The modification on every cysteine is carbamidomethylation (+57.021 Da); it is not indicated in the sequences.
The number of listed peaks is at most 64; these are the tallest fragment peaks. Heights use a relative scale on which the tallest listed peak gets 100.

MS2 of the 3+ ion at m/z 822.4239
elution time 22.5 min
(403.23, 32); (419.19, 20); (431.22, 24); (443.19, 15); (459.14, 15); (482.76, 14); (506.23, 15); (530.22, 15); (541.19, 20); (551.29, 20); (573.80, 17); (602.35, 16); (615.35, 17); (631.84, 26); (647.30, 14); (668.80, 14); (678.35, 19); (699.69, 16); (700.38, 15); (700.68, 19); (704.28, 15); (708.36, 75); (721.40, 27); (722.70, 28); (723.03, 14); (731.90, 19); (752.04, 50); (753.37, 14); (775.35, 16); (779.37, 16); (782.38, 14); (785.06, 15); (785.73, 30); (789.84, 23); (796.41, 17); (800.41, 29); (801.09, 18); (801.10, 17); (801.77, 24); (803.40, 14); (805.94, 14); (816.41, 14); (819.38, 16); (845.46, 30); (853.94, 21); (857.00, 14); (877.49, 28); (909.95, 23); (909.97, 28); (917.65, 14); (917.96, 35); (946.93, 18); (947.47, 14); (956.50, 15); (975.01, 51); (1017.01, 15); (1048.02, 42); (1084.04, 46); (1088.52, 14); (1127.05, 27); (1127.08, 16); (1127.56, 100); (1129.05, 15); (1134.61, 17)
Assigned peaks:
y19 2+	1048.02
y17 2+	917.96
y8	877.49
y6	721.40
y21 2+	1127.05
y12 2+	631.84
y14 2+	731.90
precursor-CH4SO 3+	801.09
y15 2+	796.41
y11	1134.61
y9 2+	482.76
precursor-H2O 3+	816.41
y9-NH3	947.47
What it could be:
* IVSAM[+15.9949]LENESIQGLSGVKPTGYR: 85%
Modifications: oxidation on M5
Calculated monoisotopic mass: 2464.2632 Da
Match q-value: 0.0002
From protein: Unconventional myosin-Vb (MYO5B, Q9ULV0)
Organism: Homo sapiens
Termini: one end was not made by the enzyme
Residues whose order the peaks leave open: I1-V2, S3-A4, M5-L6, E7-N8, S10-I11, G13-L14, G16-V17, K18-R23

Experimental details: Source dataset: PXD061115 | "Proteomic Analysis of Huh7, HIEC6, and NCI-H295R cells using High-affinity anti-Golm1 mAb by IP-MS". Sample origin: Homo sapiens. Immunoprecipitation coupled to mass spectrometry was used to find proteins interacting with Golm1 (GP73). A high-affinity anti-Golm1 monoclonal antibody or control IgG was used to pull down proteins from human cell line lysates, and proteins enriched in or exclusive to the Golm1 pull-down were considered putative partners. Sample conditions: strain: NCI-H295R; treatment: control IgG pull-down; extract: immunoprecipitation. Protein cleavage by trypsin. Measured on Bruker Daltonics timsTOF series.